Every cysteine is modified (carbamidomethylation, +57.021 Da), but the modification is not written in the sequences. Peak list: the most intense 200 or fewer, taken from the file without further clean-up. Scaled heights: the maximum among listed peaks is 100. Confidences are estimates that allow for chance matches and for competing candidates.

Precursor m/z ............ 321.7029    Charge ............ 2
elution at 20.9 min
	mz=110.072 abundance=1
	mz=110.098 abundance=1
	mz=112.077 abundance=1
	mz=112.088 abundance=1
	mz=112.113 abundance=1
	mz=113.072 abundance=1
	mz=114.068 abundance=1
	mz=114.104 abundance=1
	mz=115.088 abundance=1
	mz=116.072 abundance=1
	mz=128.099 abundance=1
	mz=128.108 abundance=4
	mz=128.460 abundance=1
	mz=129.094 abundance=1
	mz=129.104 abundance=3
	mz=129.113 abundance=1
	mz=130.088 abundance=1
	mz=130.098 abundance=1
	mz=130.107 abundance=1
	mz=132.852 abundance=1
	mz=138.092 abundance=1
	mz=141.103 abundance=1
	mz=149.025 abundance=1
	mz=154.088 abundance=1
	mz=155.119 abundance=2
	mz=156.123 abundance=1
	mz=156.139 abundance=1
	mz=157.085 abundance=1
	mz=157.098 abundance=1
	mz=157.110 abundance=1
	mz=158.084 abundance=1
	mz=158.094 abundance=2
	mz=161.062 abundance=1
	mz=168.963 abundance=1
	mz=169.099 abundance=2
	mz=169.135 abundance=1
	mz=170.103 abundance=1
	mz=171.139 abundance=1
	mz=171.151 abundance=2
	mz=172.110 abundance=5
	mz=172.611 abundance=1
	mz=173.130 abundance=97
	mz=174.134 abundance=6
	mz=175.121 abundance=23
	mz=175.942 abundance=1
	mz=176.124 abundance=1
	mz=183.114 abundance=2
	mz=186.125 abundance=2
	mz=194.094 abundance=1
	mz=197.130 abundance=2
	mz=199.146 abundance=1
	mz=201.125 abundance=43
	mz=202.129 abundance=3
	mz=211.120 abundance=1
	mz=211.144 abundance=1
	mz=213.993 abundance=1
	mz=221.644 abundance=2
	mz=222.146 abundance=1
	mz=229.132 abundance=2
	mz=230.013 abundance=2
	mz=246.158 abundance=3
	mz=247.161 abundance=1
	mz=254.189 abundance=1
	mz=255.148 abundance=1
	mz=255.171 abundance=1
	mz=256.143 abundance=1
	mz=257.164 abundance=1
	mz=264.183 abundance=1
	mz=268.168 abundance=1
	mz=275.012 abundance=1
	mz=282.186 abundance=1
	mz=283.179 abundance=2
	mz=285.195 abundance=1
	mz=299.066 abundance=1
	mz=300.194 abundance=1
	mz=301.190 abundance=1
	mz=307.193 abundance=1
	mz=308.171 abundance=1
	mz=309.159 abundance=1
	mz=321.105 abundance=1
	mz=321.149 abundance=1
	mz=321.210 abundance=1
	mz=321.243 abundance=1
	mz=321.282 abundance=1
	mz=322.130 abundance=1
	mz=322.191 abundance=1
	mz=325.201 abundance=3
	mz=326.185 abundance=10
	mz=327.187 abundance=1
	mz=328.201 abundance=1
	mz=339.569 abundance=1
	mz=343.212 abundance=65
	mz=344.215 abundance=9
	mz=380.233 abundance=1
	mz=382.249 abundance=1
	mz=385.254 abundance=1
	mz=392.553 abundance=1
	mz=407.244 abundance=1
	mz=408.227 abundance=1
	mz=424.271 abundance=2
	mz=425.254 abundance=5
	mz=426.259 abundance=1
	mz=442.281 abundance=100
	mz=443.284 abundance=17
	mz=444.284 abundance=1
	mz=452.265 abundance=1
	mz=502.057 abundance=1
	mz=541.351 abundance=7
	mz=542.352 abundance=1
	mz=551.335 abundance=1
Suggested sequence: TVVPAR 99%
Modifications: none
Calculated mass: 641.3861 Da
Explained intensity: 92%
Backbone bonds with an ion: 5 of 5
Protein match: Serine/threonine-protein kinase B-raf (BRAF, P15056)
Protein's organism: Homo sapiens
Precursor neutral mass: 641.391 Da
Residues the ladder does not order: none
Annotation:
mz,ion
112.09,imm. R-NH3
141.10,int PA-CO
157.11,y1-H2O
158.09,y1-NH3
169.10,int PA
169.14,int VP-CO
170.10,int PA isotope
171.15,int VV-CO
173.13,a2
174.13,a2 isotope
175.12,y1
176.12,y1 isotope
183.11,b2-H2O
197.13,int VP
199.15,int VV
201.13,b2
202.13,b2 isotope
221.64,y4^2
222.15,y4^2 isotope
229.13,y2-NH3
246.16,y2
247.16,y2 isotope
268.17,int VPA
282.19,b3-H2O
300.19,b3
325.20,y3-H2O
326.19,y3-NH3
327.19,y3-NH3 isotope
343.21,y3
344.22,y3 isotope
424.27,y4-H2O
425.25,y4-NH3
426.26,y4-NH3 isotope
442.28,y4
443.28,y4 isotope
444.28,y4 2nd isotope
541.35,y5
542.35,y5 isotope

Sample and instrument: Species of origin: Homo sapiens. The peptides come from proteins digested with trypsin. Fragmentation technique: HCD.